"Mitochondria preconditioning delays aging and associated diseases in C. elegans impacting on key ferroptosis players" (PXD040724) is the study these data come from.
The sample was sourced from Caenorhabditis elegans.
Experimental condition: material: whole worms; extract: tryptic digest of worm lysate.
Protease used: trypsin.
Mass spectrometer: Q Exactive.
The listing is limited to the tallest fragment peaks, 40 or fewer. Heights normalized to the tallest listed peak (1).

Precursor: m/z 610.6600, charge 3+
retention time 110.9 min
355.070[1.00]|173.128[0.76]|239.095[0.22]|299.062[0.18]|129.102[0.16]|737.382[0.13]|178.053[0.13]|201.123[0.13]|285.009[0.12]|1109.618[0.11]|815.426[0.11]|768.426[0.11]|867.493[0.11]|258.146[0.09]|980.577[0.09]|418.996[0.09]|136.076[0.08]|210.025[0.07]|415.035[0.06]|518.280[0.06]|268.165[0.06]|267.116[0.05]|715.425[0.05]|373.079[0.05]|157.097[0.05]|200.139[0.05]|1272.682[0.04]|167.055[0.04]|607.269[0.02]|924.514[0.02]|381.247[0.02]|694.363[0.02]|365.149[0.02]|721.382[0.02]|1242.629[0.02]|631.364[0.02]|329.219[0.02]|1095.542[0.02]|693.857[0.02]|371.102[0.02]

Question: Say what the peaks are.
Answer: y_4 (518.280), y_5 (631.364), y_6 (768.426), y_7 (867.493), y_8 (980.577), y_9 (1109.618), y_10 (1272.682), y_12++ (737.382), y_14++ (815.426), b_2 (201.123), b_3 (258.146), y_1-H2O (129.102), a_2 (173.128), internal-GV (157.097), Y immonium (136.076)

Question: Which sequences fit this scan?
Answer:
#1 SIGVSNYEIVHLEELK, 99%

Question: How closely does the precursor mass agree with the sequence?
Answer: The calculated m/z is 610.6596, so the error is +0.6 ppm.

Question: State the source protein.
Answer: NADP-dependent oxidoreductase domain-containing protein (CELE_F53F1.2, P91997), residues 156 to 171.

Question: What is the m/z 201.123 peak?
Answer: The ion b_2 gives the peak at m/z 201.123; it corresponds to the first 2 residues (SI), charge 1+.

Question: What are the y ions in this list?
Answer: y4, y5, y6, y7, y8, y9, y10, y12 and y14.